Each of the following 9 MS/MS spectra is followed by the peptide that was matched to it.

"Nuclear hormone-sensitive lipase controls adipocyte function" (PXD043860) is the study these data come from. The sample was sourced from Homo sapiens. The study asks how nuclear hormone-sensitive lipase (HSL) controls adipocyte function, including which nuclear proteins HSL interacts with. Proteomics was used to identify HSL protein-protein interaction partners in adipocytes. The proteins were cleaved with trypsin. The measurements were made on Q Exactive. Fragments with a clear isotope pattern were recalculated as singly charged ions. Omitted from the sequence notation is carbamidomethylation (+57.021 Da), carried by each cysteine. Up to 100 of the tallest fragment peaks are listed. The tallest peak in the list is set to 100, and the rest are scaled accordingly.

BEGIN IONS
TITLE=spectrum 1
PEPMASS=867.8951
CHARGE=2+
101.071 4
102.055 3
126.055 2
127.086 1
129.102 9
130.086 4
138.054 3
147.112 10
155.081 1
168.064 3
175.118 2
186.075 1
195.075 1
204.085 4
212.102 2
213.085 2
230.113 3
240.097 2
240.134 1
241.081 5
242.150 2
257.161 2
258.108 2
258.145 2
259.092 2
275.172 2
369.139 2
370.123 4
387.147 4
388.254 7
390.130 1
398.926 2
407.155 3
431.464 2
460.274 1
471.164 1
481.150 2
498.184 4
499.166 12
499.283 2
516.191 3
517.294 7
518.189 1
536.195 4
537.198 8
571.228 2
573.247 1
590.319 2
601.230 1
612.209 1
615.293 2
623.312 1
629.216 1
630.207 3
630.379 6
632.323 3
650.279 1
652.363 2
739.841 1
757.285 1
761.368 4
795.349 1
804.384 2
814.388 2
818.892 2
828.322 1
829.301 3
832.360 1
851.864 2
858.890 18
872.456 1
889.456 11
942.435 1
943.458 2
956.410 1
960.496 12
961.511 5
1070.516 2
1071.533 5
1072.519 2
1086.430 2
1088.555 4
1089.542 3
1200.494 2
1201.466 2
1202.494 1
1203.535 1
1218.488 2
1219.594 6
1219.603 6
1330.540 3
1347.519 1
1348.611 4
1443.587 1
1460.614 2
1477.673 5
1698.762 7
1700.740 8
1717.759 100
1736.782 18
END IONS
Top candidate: QEEEMQAKEDELQK
ID confidence: very strong, 99%
Lower-ranked matches: nothing close
Bond coverage: 12 of 13
Organism: Homo sapiens
Fragment annotation:
  101.07 a1
  102.06 immonium E
  129.10 y1-H2O
  130.09 y1-NH3
  147.11 y1
  230.11 a2
  240.10 b2-H2O
  241.08 b2-NH3
  242.15 internal LQ
  257.16 y2-H2O
  258.11 b2
  258.15 y2-NH3
  259.09 internal EE
  275.17 y2
  369.14 b3-H2O
  370.12 b3-NH3
  387.15 b3
  388.25 y3
  390.13 internal EEM
  498.18 b4-H2O
  499.17 b4-NH3
  499.28 y4-H2O
  516.19 b4
  517.29 y4
  518.19 internal EEMQ
  601.23 b10-NH3(2+)
  615.29 y5-NH3
  629.22 b5-H2O
  630.21 b5-NH3
  632.32 y5
  757.29 b6-H2O
  761.37 y6
  795.35 y13-NH3(2+)
  828.32 b7-H2O
  829.30 b7-NH3
  858.89 precursor-H2O(2+)
  889.46 y7
  943.46 y8-NH3
  956.41 b8-H2O
  960.50 y8
  1071.53 y9-NH3
  1086.43 b9-NH3
  1088.56 y9
  1200.49 b10-H2O
  1201.47 b10-NH3
  1218.49 b10
  1219.60 y10
  1347.52 b11
  1443.59 b12-NH3
  1460.61 b12
  1477.67 y12

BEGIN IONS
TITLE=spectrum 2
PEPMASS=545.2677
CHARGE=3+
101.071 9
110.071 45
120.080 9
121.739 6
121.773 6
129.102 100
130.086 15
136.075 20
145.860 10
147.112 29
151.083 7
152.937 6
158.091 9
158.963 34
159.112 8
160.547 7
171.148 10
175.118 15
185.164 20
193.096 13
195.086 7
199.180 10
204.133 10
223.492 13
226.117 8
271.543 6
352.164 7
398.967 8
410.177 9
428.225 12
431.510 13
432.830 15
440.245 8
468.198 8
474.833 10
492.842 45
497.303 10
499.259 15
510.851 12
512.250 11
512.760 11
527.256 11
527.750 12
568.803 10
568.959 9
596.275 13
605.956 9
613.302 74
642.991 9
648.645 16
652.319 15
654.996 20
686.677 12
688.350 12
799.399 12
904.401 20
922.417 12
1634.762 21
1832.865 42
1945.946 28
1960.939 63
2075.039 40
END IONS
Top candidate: KITEESM(ox)SVNASHGK
ID confidence: very strong, 99%
Lower-ranked matches: nothing close
Bond coverage: 8 of 14
Organism: Homo sapiens
Fragment annotation:
  110.07 immonium H
  129.10 y1-H2O
  130.09 y1-NH3
  147.11 y1
  204.13 y2
  410.18 internal NASH
  428.23 y4
  499.26 y5
  596.28 y6-NH3
  613.30 y6
  688.35 b6
  799.40 y8
  904.40 b8-H2O
  922.42 b8

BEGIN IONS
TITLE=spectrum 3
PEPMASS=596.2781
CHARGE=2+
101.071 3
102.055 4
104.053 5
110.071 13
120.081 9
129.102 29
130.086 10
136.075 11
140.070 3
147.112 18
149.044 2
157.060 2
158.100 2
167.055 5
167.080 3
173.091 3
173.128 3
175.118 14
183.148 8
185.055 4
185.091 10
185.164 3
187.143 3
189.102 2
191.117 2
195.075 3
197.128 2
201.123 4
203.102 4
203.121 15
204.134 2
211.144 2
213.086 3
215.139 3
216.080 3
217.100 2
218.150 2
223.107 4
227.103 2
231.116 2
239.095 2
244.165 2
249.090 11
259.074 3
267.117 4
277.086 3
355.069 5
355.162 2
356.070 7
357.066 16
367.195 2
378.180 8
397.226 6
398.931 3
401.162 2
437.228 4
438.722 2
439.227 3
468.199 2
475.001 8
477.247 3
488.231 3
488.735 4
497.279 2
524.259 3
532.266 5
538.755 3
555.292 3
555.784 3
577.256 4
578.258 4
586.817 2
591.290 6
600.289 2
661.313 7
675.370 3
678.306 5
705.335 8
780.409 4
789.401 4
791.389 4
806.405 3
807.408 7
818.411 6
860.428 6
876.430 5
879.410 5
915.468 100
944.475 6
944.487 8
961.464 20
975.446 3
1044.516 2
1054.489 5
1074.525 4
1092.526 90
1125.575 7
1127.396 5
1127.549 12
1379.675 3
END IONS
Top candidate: M(ox)EPLNNVCAK
ID confidence: very strong, 99%
Lower-ranked matches: nothing close
Bond coverage: 9 of 9
Organism: Homo sapiens
Fragment annotation:
  102.06 immonium E
  104.05 immonium M
  129.10 y1-H2O
  130.09 y1-NH3
  147.11 y1
  201.12 y2-NH3
  213.09 b2-CH4SO
  218.15 y2
  249.09 a2
  259.07 b2-H2O
  277.09 b2
  378.18 y3
  439.23 internal PLNN
  477.25 y4
  591.29 y5
  705.34 y6
  818.41 y7
  915.47 y8
  1044.52 y9

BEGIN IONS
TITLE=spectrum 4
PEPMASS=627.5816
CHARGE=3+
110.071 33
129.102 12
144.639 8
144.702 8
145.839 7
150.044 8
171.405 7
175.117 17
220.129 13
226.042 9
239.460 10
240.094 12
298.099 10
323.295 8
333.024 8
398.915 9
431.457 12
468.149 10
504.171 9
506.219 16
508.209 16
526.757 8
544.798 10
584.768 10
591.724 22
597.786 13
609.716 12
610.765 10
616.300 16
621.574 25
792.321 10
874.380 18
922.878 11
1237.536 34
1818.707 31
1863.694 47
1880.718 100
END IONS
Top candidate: CHCGEPEHEETPENR
ID confidence: strong, 90%
Lower-ranked matches: nothing close
Bond coverage: 6 of 14
Organism: Homo sapiens
Fragment annotation:
  110.07 immonium H
  175.12 y1
  298.10 b2
  504.17 b8(2+)
  506.22 y8(2+)
  610.77 y10-NH3(2+)
  616.30 y5
  621.57 precursor-H2O(3+)
  792.32 y13(2+)
  874.38 y7
  1237.54 y10
  1880.72 precursor

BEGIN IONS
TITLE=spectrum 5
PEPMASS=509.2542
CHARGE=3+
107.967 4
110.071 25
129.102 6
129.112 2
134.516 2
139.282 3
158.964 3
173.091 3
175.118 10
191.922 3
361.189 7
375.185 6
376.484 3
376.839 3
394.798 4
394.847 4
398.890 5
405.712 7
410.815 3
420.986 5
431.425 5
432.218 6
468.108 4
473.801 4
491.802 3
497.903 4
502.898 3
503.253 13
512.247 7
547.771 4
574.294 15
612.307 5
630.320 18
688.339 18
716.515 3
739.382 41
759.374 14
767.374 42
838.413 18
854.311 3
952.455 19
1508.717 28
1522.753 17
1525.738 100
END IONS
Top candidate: AERVSSHANAAQER
ID confidence: very strong, 99%
Lower-ranked matches: nothing close
Bond coverage: 7 of 13
Organism: Homo sapiens
Fragment annotation:
  110.07 immonium H
  129.11 immonium R
  173.09 a2
  175.12 y1
  375.19 b7-H2O(2+)
  432.22 y3
  503.25 y4
  512.25 b10(2+)
  547.77 b11(2+)
  574.29 y5
  612.31 b6-H2O
  630.32 b6
  688.34 y6
  739.38 a7
  759.37 y7
  767.37 b7
  838.41 b8
  952.46 b9
  1525.74 precursor

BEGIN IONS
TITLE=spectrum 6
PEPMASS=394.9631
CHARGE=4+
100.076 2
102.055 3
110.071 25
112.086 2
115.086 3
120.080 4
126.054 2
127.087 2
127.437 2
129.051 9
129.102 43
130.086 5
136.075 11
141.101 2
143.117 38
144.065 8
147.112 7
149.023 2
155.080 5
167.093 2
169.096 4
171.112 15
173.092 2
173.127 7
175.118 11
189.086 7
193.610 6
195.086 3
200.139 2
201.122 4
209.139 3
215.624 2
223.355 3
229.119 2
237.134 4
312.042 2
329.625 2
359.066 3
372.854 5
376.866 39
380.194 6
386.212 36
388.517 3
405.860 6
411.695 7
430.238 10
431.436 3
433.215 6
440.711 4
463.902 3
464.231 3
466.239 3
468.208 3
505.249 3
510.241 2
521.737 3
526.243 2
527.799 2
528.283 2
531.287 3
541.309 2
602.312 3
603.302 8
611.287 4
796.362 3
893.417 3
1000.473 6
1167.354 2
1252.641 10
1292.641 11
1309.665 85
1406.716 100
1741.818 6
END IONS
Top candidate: AVPGGQRPDNAKPNR
ID confidence: strong, 90%
Lower-ranked matches: nothing close
Bond coverage: 5 of 14
Organism: Homo sapiens
Fragment annotation:
  112.09 immonium R-NH3
  127.09 internal PG-CO
  143.12 a2
  155.08 internal PG
  171.11 b2
  175.12 y1
  193.61 y3(2+)
  200.14 internal AK
  386.21 y3
  1252.64 y11
  1292.64 y12-NH3
  1309.67 y12
  1406.72 y13

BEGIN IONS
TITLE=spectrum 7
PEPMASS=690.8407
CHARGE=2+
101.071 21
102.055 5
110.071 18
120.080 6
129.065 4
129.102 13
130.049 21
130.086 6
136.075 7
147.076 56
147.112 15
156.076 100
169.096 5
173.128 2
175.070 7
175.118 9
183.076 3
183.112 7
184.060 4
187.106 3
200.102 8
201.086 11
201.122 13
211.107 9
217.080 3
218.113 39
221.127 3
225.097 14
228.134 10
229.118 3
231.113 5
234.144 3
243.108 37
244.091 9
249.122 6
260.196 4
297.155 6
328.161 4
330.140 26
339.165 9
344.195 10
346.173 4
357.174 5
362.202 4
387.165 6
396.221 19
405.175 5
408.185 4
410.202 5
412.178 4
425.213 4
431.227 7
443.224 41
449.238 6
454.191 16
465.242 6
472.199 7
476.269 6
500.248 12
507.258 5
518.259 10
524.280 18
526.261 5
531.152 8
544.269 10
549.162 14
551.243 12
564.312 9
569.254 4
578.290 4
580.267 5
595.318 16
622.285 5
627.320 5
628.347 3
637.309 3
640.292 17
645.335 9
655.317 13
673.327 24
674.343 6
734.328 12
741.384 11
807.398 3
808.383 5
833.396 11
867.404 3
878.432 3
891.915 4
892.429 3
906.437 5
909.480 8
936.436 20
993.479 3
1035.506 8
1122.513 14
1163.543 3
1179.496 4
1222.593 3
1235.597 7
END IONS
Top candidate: EVQDPAPAQVQAQ
ID confidence: very strong, 99%
Lower-ranked matches: nothing close
Bond coverage: 10 of 12
Organism: Homo sapiens
Fragment annotation:
  101.07 immonium Q
  102.06 a1
  129.07 y1-H2O
  130.05 y1-NH3
  147.08 y1
  200.10 y2-H2O
  201.09 y2-NH3
  201.12 a2
  211.11 b2-H2O
  218.11 y2
  229.12 b2
  297.16 internal PAQ
  328.16 y3-H2O
  339.17 b3-H2O
  346.17 y3
  357.17 b3
  396.22 internal PAQV
  412.18 internal QDPA
  454.19 b4-H2O
  465.24 internal PAPAQ
  472.20 b4
  524.28 internal PAQVQ
  551.24 b5-H2O
  564.31 internal PAPAQV
  569.25 b5
  595.32 internal PAQVQA
  622.29 b6-H2O
  640.29 b6
  741.38 y7
  808.38 b8
  909.48 y9
  936.44 b9
  1035.51 b10

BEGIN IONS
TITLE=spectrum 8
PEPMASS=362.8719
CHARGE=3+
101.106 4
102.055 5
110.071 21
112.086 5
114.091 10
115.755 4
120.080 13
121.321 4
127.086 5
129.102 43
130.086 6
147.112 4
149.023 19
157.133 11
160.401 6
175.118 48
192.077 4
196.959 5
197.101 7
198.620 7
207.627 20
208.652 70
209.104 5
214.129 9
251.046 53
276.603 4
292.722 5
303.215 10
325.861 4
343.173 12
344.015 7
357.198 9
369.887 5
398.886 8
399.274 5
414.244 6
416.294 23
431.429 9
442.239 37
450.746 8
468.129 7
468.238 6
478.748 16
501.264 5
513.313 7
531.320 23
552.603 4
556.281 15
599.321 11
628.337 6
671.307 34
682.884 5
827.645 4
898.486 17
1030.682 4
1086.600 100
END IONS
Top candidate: GREVNDLKR
ID confidence: very strong, 99%
Lower-ranked matches: nothing close
Bond coverage: 7 of 8
Organism: Homo sapiens
Fragment annotation:
  101.11 immonium K
  102.06 immonium E
  112.09 immonium R-NH3
  175.12 y1
  197.10 b2-NH3
  208.65 y3(2+)
  214.13 b2
  303.22 y2
  343.17 b3
  357.20 precursor-NH3(3+)
  399.27 y3-NH3
  414.24 a4
  416.29 y3
  442.24 b4
  513.31 y4-H2O
  531.32 y4
  556.28 b5
  628.34 y5-NH3
  671.31 b6
  1086.60 precursor

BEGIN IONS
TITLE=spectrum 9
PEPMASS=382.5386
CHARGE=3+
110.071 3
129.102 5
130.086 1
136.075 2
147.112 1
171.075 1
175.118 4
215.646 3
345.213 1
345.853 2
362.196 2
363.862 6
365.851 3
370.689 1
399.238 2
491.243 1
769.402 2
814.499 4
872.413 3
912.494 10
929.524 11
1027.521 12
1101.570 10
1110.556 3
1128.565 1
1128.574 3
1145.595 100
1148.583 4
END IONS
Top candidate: TDDRVERVR
ID confidence: very strong, 99%
Lower-ranked matches: nothing close
Bond coverage: 5 of 8
Organism: Homo sapiens
Fragment annotation:
  175.12 y1
  215.65 y3(2+)
  399.24 y6-NH3(2+)
  814.50 y6
  872.41 b7
  912.49 y7-NH3
  929.52 y7
  1027.52 y8-NH3
  1145.60 precursor